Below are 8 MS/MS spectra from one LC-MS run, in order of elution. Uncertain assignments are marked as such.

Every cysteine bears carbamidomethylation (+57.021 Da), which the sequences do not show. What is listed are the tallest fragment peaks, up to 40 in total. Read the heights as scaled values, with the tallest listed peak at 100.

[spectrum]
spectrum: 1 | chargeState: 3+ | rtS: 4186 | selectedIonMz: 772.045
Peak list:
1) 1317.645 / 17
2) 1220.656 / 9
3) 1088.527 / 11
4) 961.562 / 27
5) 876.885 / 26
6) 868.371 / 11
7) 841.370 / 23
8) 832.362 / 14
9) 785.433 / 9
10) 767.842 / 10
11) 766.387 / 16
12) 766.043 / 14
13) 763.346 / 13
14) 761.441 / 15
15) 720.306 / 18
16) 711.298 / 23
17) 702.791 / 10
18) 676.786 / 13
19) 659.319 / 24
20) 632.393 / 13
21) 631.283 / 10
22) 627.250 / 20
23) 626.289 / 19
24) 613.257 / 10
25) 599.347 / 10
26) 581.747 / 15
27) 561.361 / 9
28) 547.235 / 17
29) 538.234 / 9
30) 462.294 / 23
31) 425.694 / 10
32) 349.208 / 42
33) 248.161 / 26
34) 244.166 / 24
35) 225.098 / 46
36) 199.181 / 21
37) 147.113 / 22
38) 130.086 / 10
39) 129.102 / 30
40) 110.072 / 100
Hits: {"HSSLSNHSQDCVSLEAVITTK isolated at M+1": "99%"}
Mods: only the fixed ones; Explained intensity: 76%; Residues the ladder does not order: S3-N6, Q9-D10
Peak labels: imm H 110.072, b2 225.098, y3 349.208, y1-H2O 129.102, y9 961.562, b16²⁺ 876.885, y2 248.161, y4 462.294, b15²⁺ 841.370, b13-H2O²⁺ 711.298, y1 147.113, b11²⁺ 627.250, b6 626.289, b13²⁺ 720.306, b10²⁺ 547.235, y7 761.441, b12²⁺ 676.786, y6 632.393, b7 763.346, y20²⁺ 1088.527, b16-NH3²⁺ 868.371, y1-NH3 130.086, b8²⁺ 425.694, b14-H2O²⁺ 767.842, b10-H2O²⁺ 538.234, y11 1220.656, y5 561.361

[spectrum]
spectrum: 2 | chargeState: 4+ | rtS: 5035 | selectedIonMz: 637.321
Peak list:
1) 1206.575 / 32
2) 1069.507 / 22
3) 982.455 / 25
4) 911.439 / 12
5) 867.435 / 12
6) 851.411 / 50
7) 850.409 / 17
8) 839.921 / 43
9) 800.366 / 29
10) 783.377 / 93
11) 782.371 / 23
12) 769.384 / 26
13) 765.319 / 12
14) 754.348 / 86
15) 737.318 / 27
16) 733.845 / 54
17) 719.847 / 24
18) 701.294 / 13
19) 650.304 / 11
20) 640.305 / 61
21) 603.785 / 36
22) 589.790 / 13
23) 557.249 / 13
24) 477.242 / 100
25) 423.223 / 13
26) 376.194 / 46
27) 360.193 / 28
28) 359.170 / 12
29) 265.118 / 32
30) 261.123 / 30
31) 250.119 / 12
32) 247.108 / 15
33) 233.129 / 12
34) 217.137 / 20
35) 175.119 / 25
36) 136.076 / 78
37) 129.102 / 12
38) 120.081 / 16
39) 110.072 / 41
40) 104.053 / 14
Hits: {"GGAFSHGSVPTAHPYVLLNYTNSR isolated at M+1": "99%"}
Mods: none; Explained intensity: 83%; Protein's organism: Helicobacter cinaedi; Residues the ladder does not order: G1-H6, G7-S8, P10-A12, P14-Y15, N22-S23
Peak labels: y4 477.242, b16²⁺ 783.377, y6 754.348, imm Y 136.076, y5 640.305, b15²⁺ 733.845, y7-NH3 iso1 851.411, y3 376.194, b17²⁺ 839.921, imm H 110.072, b13²⁺ 603.785, int(YT) 265.118, b13 1206.575, int(PY) 261.123, b9 800.366, int(PYV) 360.193, y6-NH3 737.318, y1 175.119, b12 1069.507, y7-NH3 850.409, imm F 120.081, int(YT-H2O) 247.108, b6 557.249, b8 701.294, int(PY-CO) 233.129, y7 867.435, y3-NH3 359.170

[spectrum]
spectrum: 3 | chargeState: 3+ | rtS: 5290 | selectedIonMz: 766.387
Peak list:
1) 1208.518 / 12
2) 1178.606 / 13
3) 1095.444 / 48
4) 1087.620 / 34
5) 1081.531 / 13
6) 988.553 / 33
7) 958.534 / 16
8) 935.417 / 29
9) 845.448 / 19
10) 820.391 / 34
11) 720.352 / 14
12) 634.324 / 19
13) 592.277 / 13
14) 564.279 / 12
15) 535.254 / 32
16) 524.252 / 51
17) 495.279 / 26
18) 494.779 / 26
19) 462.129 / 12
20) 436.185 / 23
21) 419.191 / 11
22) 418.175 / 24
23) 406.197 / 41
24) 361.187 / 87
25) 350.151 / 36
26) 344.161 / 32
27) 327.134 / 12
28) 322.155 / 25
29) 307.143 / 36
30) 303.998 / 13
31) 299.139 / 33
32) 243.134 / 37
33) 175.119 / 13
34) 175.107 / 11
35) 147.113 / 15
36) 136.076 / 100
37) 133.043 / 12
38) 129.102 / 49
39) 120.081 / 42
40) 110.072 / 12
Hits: {"KKLEAFGVDVICDGEVVECK isolated at M+2": "99%"}
Mods: only the fixed ones; Explained intensity: 49%; Residues the ladder does not order: L3-D9, G14-E15
Peak labels: b2²⁺ 129.102, y9 1095.444, imm F 120.081, int(LE) 243.134, y2 307.143, y7 820.391, b10 1087.620, b9 988.553, y4 535.254, y8 935.417, b9²⁺ iso1 495.279, b9²⁺ 494.779, y3-H2O 418.175, y3 436.185, y5 634.324, y1 147.113, int(CDGE) 462.129, y10 1208.518, imm C(cam) 133.043, int(FGVD) 419.191

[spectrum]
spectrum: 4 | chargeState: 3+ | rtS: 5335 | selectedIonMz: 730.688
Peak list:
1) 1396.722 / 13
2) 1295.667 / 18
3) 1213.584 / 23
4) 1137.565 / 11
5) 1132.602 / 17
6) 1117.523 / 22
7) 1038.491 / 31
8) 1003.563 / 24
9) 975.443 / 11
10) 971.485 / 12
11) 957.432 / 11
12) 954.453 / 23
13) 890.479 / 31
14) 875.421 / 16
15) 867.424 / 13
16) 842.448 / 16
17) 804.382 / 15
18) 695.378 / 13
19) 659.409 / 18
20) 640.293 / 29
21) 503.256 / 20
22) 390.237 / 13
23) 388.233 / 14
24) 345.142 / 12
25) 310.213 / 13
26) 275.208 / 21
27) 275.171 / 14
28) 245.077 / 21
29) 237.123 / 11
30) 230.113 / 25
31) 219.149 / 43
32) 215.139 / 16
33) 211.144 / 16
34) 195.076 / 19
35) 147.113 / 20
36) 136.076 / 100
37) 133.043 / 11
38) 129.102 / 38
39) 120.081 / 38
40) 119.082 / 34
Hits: {"TQDEVGYTYELCAGLVDKK isolated at M+1": "99%"}
Mods: only the fixed ones; Explained intensity: 42%; Protein's organism: Helicobacter cinaedi; Residues the ladder does not order: T1-Q2, E4-Y7, C12-A13, G14-V16
Peak labels: imm Y 136.076, y1-H2O 129.102, y8 890.479, b2 230.113, y9 1003.563, y2 275.208, y1 147.113, y6 659.409, y11 1295.667, y10 1132.602, y12 1396.722, y3 390.237, b3 345.142, imm C(cam) 133.043

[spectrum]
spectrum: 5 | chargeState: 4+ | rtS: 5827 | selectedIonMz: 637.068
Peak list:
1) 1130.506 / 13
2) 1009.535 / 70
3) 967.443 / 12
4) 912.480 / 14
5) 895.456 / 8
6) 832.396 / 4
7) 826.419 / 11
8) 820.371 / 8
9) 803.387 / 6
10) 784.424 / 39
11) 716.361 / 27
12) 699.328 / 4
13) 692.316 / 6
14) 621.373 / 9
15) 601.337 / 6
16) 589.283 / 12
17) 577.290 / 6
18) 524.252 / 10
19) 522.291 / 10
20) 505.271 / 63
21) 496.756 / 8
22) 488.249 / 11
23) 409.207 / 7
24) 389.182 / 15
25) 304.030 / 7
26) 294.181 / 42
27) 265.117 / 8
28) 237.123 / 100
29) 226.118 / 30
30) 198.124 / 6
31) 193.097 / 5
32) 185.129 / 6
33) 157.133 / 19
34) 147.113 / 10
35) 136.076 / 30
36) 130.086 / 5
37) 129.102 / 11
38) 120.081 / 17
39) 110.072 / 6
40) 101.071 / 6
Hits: {"AIYIHNNIAYLQYFQDCNKR isolated at M+1": "90%"}
Mods: only the fixed ones; Explained intensity: 21%; Protein's organism: Helicobacter cinaedi; Residues the ladder does not order: A1-I2, Y3-N7, A9-Q12, C17-R20
Peak labels: imm Y 136.076, a2 157.133, imm F 120.081, y8 1130.506, y7 967.443, b7 826.419, y6 820.371, y12²⁺ 803.387, imm H 110.072, y5 692.316, y4 577.290, imm Q 101.071, b2 185.129

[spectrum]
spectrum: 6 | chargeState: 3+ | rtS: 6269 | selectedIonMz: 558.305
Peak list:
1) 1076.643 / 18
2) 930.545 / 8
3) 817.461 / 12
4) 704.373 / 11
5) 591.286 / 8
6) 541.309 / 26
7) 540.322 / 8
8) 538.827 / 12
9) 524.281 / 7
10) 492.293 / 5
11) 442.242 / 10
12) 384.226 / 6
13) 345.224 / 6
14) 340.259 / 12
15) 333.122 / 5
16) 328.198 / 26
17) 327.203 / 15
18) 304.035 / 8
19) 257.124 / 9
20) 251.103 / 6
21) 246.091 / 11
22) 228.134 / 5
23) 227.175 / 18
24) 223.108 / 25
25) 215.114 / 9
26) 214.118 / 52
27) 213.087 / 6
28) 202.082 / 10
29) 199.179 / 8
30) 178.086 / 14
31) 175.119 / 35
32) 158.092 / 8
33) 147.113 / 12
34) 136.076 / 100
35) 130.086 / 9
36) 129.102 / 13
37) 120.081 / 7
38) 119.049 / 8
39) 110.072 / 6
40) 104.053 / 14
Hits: {"YSGGMVPDLHQILIK isolated at M+2": "60%"}
Peak labels: imm Y 136.076, a2 223.108, y9 1076.643, imm M 104.053, y1-H2O 129.102, y1 147.113, int(ILI) 340.259, y9²⁺ 538.827, int(PDLHQI) 704.373, int(GGM) 246.091, int(SGG) 202.082, y1-NH3 130.086, int(PDLHQ) 591.286, b2 251.103, imm H 110.072, int(SGGM) 333.122, int(LHQI) 492.293

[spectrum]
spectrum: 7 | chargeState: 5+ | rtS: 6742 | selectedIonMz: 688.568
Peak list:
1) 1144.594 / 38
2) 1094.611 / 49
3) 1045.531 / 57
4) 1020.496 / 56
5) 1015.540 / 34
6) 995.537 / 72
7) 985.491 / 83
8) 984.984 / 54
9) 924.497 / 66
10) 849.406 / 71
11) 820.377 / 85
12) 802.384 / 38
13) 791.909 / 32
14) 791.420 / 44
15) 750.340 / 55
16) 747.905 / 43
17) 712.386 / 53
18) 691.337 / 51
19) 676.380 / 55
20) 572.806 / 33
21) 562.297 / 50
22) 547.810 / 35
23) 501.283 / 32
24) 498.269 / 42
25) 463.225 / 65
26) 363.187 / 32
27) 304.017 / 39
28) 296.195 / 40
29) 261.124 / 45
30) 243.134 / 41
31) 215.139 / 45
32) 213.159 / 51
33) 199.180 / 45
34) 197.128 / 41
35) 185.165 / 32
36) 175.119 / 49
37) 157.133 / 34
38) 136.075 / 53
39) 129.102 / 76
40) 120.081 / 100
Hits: {"AKGASYGDVPVVVLIN(deam)GGSASASEIVAGALQDHKR isolated at M+1": "90%"}
Mods: deamidation on N16; Explained intensity: 62%; Residues the ladder does not order: A1-D8, P10-V11, V13-I15, N16-A20, S23-I25, G28-K34
Peak labels: b3-H2O²⁺ 120.081, y20²⁺ iso1 985.491, y9 995.537, b9 849.406, y8 924.497, b11 1045.531, b8 750.340, y20²⁺ 984.984, y13²⁺ 712.386, imm Y 136.075, int(VL) 213.159, y10 1094.611, y1 175.119, int(EI-CO) 215.139, y15²⁺ 791.420, y14²⁺ 747.905, y9²⁺ 498.269, int(EI) 243.134, int(VP) 197.128, int(VPV) 296.195, b12 1144.594, y10²⁺ 547.810, b12²⁺ 572.806, int(VL-CO) 185.165

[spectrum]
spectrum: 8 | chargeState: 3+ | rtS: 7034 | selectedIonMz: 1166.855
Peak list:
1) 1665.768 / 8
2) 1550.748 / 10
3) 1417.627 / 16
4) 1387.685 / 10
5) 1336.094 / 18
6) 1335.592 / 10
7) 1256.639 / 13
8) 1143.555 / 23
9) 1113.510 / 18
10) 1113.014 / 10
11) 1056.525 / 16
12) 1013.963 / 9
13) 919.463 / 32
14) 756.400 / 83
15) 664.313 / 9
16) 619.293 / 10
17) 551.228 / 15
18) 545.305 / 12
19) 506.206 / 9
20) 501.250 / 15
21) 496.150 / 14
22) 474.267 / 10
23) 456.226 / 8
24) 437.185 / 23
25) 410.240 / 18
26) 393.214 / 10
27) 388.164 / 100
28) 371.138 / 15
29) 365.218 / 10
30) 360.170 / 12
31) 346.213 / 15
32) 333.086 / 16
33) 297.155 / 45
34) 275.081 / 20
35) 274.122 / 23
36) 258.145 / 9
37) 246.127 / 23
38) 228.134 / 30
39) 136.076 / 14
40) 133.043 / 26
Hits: {"LNCLYYGCDIAQSCIDYMLSHYPNAQAQK isolated at M+2": "98%"}
Mods: only the fixed ones; Explained intensity: 83%; Protein's organism: Helicobacter cinaedi; Residues the ladder does not order: L1-N2, G7-I10, A11-I15, P23-N24, A27-K29
Peak labels: b3 388.164, y7 756.400, y8 919.463, b2 228.134, imm C(cam) 133.043, int(CL) 274.122, int(CLY) 437.185, y10 1143.555, int(CL-CO) 246.127, int(NC) 275.081, y23²⁺ iso1 1336.094, y19²⁺ iso1 1113.510, y9 1056.525, int(GCD) 333.086, b3-NH3 371.138, int(NCLY) 551.228, b4 501.250, y3 346.213, int(YGCD) 496.150, imm Y 136.076, y11 1256.639, a3 360.170, y5 545.305, y13 1550.748, y4 474.267, y19²⁺ 1113.014, y23²⁺ 1335.592, y12 1387.685, y2-NH3 258.145, b5 664.313, y14 1665.768

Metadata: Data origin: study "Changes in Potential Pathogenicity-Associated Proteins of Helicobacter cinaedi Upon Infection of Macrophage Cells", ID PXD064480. Taxonomy: Helicobacter cinaedi CCUG 18818 = ATCC BAA-847. Sample conditions: strain: ATCC BAA-847. Digestion was done with trypsin. Spectra from Q Exactive HF.